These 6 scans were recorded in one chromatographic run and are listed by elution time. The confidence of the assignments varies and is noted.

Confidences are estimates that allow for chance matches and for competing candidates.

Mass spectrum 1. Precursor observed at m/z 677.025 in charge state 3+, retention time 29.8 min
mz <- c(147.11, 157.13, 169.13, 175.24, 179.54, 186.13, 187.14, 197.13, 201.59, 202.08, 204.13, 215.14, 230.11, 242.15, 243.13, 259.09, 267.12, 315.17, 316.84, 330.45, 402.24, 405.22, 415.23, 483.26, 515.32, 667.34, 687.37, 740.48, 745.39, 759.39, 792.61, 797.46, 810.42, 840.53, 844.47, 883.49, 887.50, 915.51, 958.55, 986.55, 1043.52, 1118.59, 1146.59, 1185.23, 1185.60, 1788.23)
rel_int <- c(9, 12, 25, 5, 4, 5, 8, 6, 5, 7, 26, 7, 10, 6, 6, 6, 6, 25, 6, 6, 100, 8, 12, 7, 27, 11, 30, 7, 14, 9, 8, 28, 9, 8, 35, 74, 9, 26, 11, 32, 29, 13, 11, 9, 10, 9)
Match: no confident match

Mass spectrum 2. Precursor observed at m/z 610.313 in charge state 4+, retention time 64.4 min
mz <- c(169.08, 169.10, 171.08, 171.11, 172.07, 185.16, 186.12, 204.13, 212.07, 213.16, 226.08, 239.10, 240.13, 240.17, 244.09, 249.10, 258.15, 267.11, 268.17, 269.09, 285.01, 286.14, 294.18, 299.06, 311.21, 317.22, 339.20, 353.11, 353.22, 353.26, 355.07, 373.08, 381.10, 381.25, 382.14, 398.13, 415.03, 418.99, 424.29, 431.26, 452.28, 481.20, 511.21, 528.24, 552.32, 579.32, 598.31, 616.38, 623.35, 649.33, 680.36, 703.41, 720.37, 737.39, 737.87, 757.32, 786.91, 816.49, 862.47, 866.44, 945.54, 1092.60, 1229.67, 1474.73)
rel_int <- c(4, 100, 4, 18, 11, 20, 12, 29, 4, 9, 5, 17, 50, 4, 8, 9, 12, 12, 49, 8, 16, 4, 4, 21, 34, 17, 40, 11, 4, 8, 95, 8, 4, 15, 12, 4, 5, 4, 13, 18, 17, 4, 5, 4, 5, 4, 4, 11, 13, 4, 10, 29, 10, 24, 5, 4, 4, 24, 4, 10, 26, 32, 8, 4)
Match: APAVLGNNEVDEHFELSK(cam)NLGK
P(correct): 0.90
Mods: carbamidomethylation on K18
Protein match: Alkyl hydroperoxide reductase C (ahpC, P21762)
Ion assignments: 204.13 y2; 317.22 y3; 431.26 y4; 616.38 y5; 703.41 y6; 816.49 y7; 945.54 y8; 1092.60 y9; 1229.67 y10; 786.91 y13^2; 169.10 b2; 240.13 b3; 339.20 b4; 452.28 b5; 623.35 b7; 737.39 b8; 866.44 b9; 186.12 y2-H2O; 720.37 b8-NH3; 311.21 a4; 424.29 a5; 171.11 AV internal; 172.07 GN internal; 185.16 VL-CO internal; 213.16 VL internal; 226.08 NE-H2O internal; 244.09 NE internal; 249.10 EH-H2O internal; 267.11 EH internal; 268.17 PAV internal; 381.25 PAVL internal; 382.14 DEH internal; 481.20 VDEH internal; 552.32 PAVLGN internal

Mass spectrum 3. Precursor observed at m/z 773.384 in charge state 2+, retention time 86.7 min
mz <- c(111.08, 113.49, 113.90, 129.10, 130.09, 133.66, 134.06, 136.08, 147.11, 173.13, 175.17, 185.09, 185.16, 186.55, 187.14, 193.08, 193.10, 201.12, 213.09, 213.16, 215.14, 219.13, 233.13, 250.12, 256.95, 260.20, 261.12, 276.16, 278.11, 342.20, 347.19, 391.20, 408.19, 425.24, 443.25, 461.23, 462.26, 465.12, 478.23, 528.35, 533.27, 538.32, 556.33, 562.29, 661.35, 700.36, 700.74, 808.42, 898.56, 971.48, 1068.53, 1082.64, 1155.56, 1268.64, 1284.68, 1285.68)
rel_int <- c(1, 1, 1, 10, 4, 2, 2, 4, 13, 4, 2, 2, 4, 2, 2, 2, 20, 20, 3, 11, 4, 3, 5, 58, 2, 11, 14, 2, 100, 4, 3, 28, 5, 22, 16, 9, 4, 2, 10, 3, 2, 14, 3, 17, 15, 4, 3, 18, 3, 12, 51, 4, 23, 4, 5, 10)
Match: (cam)-GYLSPYFVTNAEK
P(correct): 0.70
Ion assignments: 147.11 y1; 276.16 y2; 347.19 y3; 461.23 y4; 562.29 y5; 661.35 y6; 808.42 y7; 971.48 y8; 1068.53 y9; 1155.56 y10; 1268.64 y11; 278.11 b2; 391.20 b3; 478.23 b4; 129.10 y1-H2O; 130.09 y1-NH3; 250.12 a2; 173.13 LS-CO internal; 185.09 SP internal; 201.12 LS internal; 233.13 PY-CO internal; 261.12 PY internal; 408.19 PYF internal; 136.08 immonium Y

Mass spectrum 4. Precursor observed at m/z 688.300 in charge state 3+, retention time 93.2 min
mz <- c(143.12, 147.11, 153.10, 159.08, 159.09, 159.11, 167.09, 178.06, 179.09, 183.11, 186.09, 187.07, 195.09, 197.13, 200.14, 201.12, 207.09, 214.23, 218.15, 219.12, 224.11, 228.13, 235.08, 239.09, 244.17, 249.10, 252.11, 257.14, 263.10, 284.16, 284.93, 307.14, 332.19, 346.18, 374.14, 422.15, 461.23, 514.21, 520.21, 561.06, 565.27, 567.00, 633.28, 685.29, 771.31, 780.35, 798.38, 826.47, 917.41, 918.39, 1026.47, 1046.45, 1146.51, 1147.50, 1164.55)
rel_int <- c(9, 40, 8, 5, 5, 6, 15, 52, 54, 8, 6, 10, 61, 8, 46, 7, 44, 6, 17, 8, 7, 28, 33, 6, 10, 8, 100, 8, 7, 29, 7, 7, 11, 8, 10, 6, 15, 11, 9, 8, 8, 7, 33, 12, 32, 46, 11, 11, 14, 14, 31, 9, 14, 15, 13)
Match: (cam)-GHFDAGEFVEHFGDENAK
P(correct): 0.55
Other candidates: GH(cam)FDAGEFVEHFGDENAK, 0.15
Ion assignments, assuming the first: 147.11 y1; 218.15 y2; 332.19 y3; 461.23 y4; 633.28 y6; 780.35 y7; 917.41 y8; 1046.45 y9; 252.11 b2; 514.21 b4; 771.31 b7; 200.14 y2-H2O; 201.12 y2-NH3; 224.11 a2

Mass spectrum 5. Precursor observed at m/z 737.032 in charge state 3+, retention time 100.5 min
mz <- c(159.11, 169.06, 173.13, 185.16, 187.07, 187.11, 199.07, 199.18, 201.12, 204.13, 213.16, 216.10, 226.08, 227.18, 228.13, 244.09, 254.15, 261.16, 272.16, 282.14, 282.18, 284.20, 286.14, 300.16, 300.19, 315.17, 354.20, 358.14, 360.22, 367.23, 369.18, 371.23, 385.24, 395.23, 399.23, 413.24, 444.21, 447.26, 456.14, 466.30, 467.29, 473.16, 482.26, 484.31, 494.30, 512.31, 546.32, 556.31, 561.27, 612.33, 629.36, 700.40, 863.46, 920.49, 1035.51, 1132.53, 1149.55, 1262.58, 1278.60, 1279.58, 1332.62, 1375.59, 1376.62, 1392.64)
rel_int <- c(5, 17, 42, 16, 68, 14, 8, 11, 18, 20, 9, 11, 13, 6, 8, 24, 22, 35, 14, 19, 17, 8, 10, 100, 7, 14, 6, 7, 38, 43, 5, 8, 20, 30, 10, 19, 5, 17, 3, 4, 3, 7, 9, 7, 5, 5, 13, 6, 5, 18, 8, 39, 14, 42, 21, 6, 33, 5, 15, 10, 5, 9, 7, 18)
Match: unknown

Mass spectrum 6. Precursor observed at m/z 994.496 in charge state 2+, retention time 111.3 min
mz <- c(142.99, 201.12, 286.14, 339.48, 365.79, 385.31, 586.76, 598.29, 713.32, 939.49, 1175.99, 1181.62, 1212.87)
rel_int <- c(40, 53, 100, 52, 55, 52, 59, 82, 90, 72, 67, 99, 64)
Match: VEGAQSYALELIDHDAQK via the M+1 peak
P(correct): 0.90
Mods: none
Ion assignments: 598.29 y5; 713.32 y6; 939.49 y8; 1181.62 y10; 286.14 b3; 201.12 a2

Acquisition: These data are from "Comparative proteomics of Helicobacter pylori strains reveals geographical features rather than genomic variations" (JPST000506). Experimental condition: organism: Helicobacter pylori. Digestion: trypsin.